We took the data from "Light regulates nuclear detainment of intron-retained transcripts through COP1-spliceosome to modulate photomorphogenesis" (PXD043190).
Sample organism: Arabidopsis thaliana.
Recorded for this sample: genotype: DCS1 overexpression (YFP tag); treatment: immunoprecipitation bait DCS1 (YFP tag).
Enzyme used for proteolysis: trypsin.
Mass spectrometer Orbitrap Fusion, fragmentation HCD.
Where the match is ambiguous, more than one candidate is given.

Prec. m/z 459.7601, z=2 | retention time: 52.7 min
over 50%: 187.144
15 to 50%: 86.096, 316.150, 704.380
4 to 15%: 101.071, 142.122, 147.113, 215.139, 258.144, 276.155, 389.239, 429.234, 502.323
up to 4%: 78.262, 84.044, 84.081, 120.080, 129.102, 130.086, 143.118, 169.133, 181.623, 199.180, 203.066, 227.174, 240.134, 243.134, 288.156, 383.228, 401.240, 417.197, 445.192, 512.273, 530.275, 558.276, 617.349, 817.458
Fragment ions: 147.113 = y1; 276.155 = y2; 389.239 = y3; 502.323 = y4; 617.349 = y5; 704.380 = y6; 817.458 = y7; 215.139 = b2; 417.197 = b4; 129.102 = y1-H2O; 130.086 = y1-NH3; 258.144 = y2-H2O; 512.273 = b5-H2O; 187.144 = a2; 199.180 = internal LI-CO; 203.066 = internal SD; 227.174 = internal LI; 243.134 = internal IE; 316.150 = internal ISD; 429.234 = internal ISDL; 84.044 = imm. E-H2O; 84.081 = imm. K-NH3; 86.096 = imm. L/I
Candidate: TISDLIEK
Estimated confidence: 99%
Modified residues: none
Monoisotopic mass: 917.5070 Da
Cleavages seen: 7 of 7
Observed mass: 917.506 Da
Cleavage: one end was not made by the enzyme